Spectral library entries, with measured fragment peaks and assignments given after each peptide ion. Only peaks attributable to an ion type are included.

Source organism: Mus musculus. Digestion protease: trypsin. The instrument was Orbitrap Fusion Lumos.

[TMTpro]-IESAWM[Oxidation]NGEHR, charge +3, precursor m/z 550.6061
110.071 7 Imm-H
159.091 100 Imm-W
175.119 24 y1
295.151 4 y2-NH3
305.214 11 cleaved tag
312.177 29 y2
390.303 7 a1
418.298 29 b1
498.241 23 y4
519.344 3 a2
547.340 31 b2
594.272 3 y5-H2O
595.258 14 y5-NH3
606.377 6 a3
612.284 61 y5
616.361 29 b3-H2O
634.372 56 b3
677.414 19 a4
687.397 19 b4-H2O
695.320 48 y6-CH4SO
705.408 94 b4
742.293 5 y6-NH3
759.319 31 y6
863.491 6 a5
881.398 15 y7-CH4SO
891.487 15 b5
928.372 5 y7-NH3
945.398 10 y7
952.434 3 y8-CH4SO
1039.466 3 y9-CH4SO
1168.510 3 y10-CH4SO
Match confidence: firm

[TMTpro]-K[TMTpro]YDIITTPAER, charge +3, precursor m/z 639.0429
158.092 11 y1-NH3
175.118 100 y1
305.213 57 cleaved tag
450.793 11 b2^2
455.223 22 y4-NH3
472.249 23 y4
573.299 14 y5
662.909 14 b6-H2O^2
674.342 27 y6
737.515 15 b1
787.427 19 y7
900.510 80 y8
1015.535 14 y9
1015.602 74 b3
1128.688 26 b4
1178.594 23 y10
1241.770 27 b5
1425.851 11 b7-H2O
1740.978 14 b10
Match confidence: firm

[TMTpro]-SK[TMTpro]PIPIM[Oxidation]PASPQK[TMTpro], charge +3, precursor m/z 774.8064
169.097 5 internal PA
183.149 5 internal PI-CO
211.144 7 internal PI
226.118 4 internal PQ
256.129 8 internal PAS
305.214 24 cleaved tag
338.720 12 y3^2
358.180 12 internal PIM[Oxidation]
382.236 5 y4^2
392.246 4 b1
451.320 44 y1
562.352 4 y2-NH3
566.375 7 b5^2
579.380 12 y2
676.432 65 y3
763.465 27 y4
796.555 5 a2
824.551 25 b2
834.501 5 y5
921.608 4 b3
931.553 35 y6
1006.691 33 a4
1014.592 11 y7-CH4SO
1034.686 100 b4
1216.829 14 a6
1224.730 9 y9-CH4SO
1244.824 28 b6
1327.856 9 b7-CH4SO
1391.861 15 b7
Match confidence: firm